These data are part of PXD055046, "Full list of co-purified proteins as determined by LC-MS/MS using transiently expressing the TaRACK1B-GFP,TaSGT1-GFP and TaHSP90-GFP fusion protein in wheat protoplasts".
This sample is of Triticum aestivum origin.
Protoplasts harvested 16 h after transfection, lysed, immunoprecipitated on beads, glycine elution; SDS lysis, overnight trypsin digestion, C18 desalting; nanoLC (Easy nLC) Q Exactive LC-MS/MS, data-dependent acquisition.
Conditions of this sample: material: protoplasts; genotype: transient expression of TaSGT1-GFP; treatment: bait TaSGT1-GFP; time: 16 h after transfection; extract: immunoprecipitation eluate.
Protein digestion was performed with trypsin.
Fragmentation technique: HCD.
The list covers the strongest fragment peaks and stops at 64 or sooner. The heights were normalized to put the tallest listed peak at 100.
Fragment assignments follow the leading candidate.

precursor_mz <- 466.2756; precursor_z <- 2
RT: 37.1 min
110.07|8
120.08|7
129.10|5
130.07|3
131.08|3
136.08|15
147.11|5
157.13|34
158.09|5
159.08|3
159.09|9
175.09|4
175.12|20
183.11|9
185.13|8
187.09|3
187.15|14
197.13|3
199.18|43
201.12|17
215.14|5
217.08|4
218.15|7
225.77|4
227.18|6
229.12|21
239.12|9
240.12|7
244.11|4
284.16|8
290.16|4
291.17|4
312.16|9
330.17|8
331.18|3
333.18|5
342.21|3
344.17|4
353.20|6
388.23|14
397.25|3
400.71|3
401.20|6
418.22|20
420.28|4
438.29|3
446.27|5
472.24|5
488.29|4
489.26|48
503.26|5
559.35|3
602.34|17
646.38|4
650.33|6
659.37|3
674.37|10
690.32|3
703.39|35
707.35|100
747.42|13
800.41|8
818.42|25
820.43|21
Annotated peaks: 157.13 a2 | 201.12 y2-NH3 | 747.42 y7 | 185.13 b2 | 218.15 y2 | 129.10 y1-H2O | 333.18 y3 | 446.27 y4 | 147.11 y1 | 646.38 y6 | 559.35 y5
Match: AITSLLDAK
How sure: strong, 90%
Close rivals: none found
Modifications: none; Chemical formula: C41H74N10O14; Calculated monoisotopic mass: 930.5386 Da; Mass error: -2.1 ppm; Intensity explained: 15%; Backbone bonds with an ion: 7 of 8; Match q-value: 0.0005; Measured neutral mass: 930.537 Da
Likely co-fragmented peptide: IIGFDNVR, charge 2, m/z 467.26; its peaks: 175.12 y1 | 227.18 b2 | 388.23 y3 | 503.26 y4 | 650.33 y5 | 707.35 y6 | 820.43 y7